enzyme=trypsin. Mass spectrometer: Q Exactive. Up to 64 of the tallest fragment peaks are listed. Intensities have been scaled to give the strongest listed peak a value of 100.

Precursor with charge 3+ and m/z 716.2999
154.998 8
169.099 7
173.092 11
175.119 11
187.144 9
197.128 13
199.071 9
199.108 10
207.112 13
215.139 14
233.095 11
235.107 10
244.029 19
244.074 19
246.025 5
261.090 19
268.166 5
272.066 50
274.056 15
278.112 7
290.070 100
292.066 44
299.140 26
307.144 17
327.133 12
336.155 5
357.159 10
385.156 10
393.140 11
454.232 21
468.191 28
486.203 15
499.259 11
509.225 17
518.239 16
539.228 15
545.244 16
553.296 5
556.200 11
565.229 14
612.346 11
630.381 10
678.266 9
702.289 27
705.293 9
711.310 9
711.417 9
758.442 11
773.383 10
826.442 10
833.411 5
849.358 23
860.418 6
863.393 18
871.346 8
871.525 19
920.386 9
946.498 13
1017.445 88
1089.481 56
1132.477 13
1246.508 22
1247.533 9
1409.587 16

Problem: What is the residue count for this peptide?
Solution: It contains 17 residues.

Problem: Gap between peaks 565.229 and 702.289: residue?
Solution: Gap of 137.060 observed, consistent with residue mass 137.059 for histidine (H).

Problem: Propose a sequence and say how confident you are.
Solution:
  EC(cam)LTAYYNDPAFHEEC(cam)K - 0.99

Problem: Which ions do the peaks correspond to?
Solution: 272.066: b2-H2O | 307.144: y2 | 336.155: int(TAY) | 385.156: b3-H2O | 393.140: int(YND) | 486.203: b4-H2O | 509.225: y8++ | 565.229: y4 | 702.289: y5 | 705.293: y11++ | 711.310: int(PAFHEE) | 849.358: y6 | 920.386: y7 | 1017.445: y8 | 1132.477: y9 | 1246.508: y10 | 1409.587: y11

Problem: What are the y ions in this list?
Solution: y2, y4, y5, y6, y7, y8, y9, y10 and y11.

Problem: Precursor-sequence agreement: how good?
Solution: Referenced to the computed m/z of 716.2997, the error is +0.3 ppm.